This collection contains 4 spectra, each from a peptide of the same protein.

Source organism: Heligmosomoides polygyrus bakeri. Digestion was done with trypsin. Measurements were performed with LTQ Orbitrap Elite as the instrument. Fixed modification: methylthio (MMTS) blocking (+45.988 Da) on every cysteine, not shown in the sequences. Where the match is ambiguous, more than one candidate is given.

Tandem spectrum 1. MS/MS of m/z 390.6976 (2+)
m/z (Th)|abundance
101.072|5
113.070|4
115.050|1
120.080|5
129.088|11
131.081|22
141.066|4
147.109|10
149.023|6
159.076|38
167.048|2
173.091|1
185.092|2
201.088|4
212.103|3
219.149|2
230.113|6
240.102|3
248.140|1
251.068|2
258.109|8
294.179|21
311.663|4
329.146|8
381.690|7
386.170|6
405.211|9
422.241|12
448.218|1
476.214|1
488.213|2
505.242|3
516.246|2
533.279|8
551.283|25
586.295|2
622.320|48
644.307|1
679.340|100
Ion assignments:
101.072	Q immonium
120.080	F immonium
131.081	a2
141.066	b2-H2O
159.076	b2
173.091	int AE-CO
201.088	int AE
212.103	b3-H2O
230.113	b3
258.109	int EQ
294.179	y2
311.663	y5^2+
329.146	int AEQ
381.690	precursor-H2O^2+
386.170	int GAEQ
405.211	y3-NH3
422.241	y3
476.214	int AEQF
551.283	y4
622.320	y5
679.340	y6
Candidate: TGAEQFK
Chance of being right: 99%
Not ruled out: none in contention

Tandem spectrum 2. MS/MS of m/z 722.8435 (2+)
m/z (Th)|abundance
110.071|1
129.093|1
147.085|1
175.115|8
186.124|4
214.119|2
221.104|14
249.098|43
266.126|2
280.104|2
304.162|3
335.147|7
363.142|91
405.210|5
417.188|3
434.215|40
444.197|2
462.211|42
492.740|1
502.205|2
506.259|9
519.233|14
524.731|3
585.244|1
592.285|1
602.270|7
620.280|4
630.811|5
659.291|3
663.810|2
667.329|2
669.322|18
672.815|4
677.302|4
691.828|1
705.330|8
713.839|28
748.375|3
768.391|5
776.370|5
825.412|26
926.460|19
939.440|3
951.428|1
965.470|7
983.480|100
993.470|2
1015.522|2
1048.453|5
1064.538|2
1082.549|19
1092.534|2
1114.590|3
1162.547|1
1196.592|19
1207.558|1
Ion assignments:
110.071	H immonium
186.124	int NV-CO
214.119	int NV
221.104	a2
249.098	b2
304.162	y2
335.147	a3
363.142	b3
405.210	y3
434.215	a4
444.197	b4-H2O
462.211	b4
502.205	b5-NH3
506.259	y4
519.233	b5
592.285	a6
602.270	b6-H2O
620.280	b6
659.291	b7-H2O
667.329	y12^2+
669.322	y5
677.302	b7
713.839	precursor-H2O^2+
748.375	a8
768.391	y6
776.370	b8
825.412	y7
926.460	y8
939.440	b9
965.470	y9-H2O
983.480	y9
1064.538	y10-H2O
1082.549	y10
1196.592	y11
Candidate: [-17.0265]-QHNVGTGVYTTER
Chance of being right: 99%
Not ruled out: none in contention

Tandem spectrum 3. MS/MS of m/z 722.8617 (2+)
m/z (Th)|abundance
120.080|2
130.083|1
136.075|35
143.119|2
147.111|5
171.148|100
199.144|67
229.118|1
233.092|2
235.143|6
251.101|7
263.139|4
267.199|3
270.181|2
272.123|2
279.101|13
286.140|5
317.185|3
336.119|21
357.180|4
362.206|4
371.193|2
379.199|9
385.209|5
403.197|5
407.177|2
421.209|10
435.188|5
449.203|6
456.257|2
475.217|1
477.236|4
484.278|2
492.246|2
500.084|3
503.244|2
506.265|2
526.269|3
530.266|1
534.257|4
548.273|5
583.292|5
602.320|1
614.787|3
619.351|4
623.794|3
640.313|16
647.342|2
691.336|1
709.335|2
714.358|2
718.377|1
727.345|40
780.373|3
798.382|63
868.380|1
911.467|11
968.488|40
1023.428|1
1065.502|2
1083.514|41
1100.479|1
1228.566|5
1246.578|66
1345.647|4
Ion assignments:
120.080	F immonium
136.075	Y immonium
147.111	y1
171.148	a2
199.144	b2
235.143	int VY-CO
263.139	int VY
286.140	int DGL
336.119	int YDG
357.180	int DGLA
362.206	b3
379.199	y3
435.188	int VYDG
449.203	int YDGL
477.236	b4
506.265	a5
526.269	y4
534.257	b5
583.292	y5
614.787	y12-H2O^2+
623.794	y12^2+
640.313	y6
647.342	b6
709.335	y7-H2O
718.377	b7
727.345	y7
780.373	y8-H2O
798.382	y8
911.467	y9
968.488	y10
1065.502	y11-H2O
1083.514	y11
1228.566	y12-H2O
1246.578	y12
1345.647	y13
Candidate: VVYDGLASGGFTMK
Chance of being right: 99%
Not ruled out: none in contention

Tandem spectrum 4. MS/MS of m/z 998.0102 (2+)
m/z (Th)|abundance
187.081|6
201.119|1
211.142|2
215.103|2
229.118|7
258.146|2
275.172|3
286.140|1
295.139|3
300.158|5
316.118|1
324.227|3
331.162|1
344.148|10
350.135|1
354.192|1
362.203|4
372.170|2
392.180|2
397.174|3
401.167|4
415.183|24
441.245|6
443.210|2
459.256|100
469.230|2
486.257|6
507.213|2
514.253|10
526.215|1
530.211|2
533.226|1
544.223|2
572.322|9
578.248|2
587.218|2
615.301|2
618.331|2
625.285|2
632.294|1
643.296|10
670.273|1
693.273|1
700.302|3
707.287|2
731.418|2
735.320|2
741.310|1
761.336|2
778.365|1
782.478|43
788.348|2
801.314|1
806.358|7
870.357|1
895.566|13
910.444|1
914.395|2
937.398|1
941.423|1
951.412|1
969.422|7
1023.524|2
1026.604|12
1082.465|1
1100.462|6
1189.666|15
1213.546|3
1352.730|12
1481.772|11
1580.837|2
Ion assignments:
215.103	int DV
229.118	int DL
258.146	y2-NH3
275.172	y2
300.158	b3
324.227	int LPL
344.148	int DLD
362.203	y3
392.180	int VEY
397.174	b4-H2O
415.183	b4
441.245	y4-H2O
459.256	y4
486.257	a5
507.213	int DVEY
514.253	b5
587.218	int EYYM
615.301	a6
625.285	b6-H2O
643.296	b6
778.365	a7
782.478	y7
788.348	b7-H2O
806.358	b7
895.566	y8
941.423	a8
951.412	b8-H2O
969.422	b8
1026.604	y9
1100.462	b9
1189.666	y10
1213.546	b10
1352.730	y11
1481.772	y12
1580.837	y13
Candidate: ADLDVEYYMLPLIPSQK
Chance of being right: 99%
Not ruled out: none in contention

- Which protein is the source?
  Lysozyme-1 (lys-1, G3C8W1).

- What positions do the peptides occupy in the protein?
  ADLDVEYYMLPLIPSQK (80-96), TGAEQFK (97-103), VVYDGLASGGFTMK (104-117), QHNVGTGVYTTER (149-161).

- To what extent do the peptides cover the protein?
  Coverage by residue: 51 of 233 (22%).